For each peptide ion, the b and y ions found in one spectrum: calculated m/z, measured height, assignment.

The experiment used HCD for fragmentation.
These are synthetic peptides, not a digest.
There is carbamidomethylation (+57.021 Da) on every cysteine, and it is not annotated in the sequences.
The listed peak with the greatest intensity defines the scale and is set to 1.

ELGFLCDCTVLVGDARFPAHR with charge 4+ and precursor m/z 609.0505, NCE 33
175.119|0.271 [y1]
243.134|0.066 [b2]
300.155|0.026 [b3]
375.869|0.024 [y10(3+)]
427.741|0.655 [y7(2+)]
447.224|0.065 [b4]
480.268|0.090 [y4]
480.269|0.090 [y13(3+)]
485.254|0.026 [y8(2+)]
513.765|0.450 [y9(2+)]
560.308|0.036 [b5]
563.299|0.542 [y10(2+)]
619.841|1.000 [y11(2+)]
627.336|0.052 [y5]
669.375|0.312 [y12(2+)]
719.899|0.189 [y13(2+)]
799.915|0.124 [y14(2+)]
857.428|0.110 [y15(2+)]
937.443|0.053 [y16(2+)]
1195.512|0.026 [b10]

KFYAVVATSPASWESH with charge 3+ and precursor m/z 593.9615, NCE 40
156.077|1.000 [y1]
243.109|0.786 [y2]
276.171|0.055 [b2]
354.708|0.023 [b6(2+)]
372.151|0.301 [y3]
407.180|0.230 [y7(2+)]
439.234|0.090 [b3]
450.696|0.020 [y8(2+)]
510.271|0.240 [b4]
558.231|0.205 [y4]
609.340|0.840 [b5]
645.263|0.403 [y5]
708.408|0.399 [b6]
716.300|0.288 [y6]
779.445|0.138 [b7]
813.353|0.344 [y7]
880.493|0.025 [b8]
900.385|0.054 [y8]
1001.432|0.018 [y9]

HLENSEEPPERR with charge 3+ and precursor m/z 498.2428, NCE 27
166.114|0.253 [y2(2+)]
175.119|0.050 [y1]
251.150|0.330 [b2]
279.161|0.013 [y4(2+)]
327.688|0.994 [y5(2+)]
331.220|0.041 [y2]
355.659|0.009 [b6(2+)]
380.193|0.027 [b3]
392.209|0.150 [y6(2+)]
456.730|0.006 [y7(2+)]
460.263|0.005 [y3]
494.236|0.029 [b4]
500.246|0.034 [y8(2+)]
557.268|0.128 [y9(2+)]
581.268|0.031 [b5]
621.789|1.000 [y10(2+)]
654.368|0.066 [y5]
659.805|0.030 [b11(2+)]
678.331|0.765 [y11(2+)]
710.310|0.087 [b6]
783.411|0.006 [y6]
839.353|0.249 [b7]
1162.501|0.049 [b10]

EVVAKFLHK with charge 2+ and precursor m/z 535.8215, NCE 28
147.113|0.265 [y1]
229.118|0.487 [b2]
284.172|0.168 [y2]
328.187|0.134 [b3]
336.713|0.029 [y5(2+)]
372.232|0.082 [y6(2+)]
397.256|0.063 [y3]
399.224|0.046 [b4]
421.766|0.533 [y7(2+)]
462.769|0.114 [b8(2+)]
471.300|0.149 [y8(2+)]
527.319|1.000 [b5]
544.324|0.229 [y4]
672.419|0.235 [y5]
674.387|0.045 [b6]
743.456|0.484 [y6]
787.471|0.065 [b7]
842.525|0.497 [y7]
924.530|0.182 [b8]
941.593|0.009 [y8]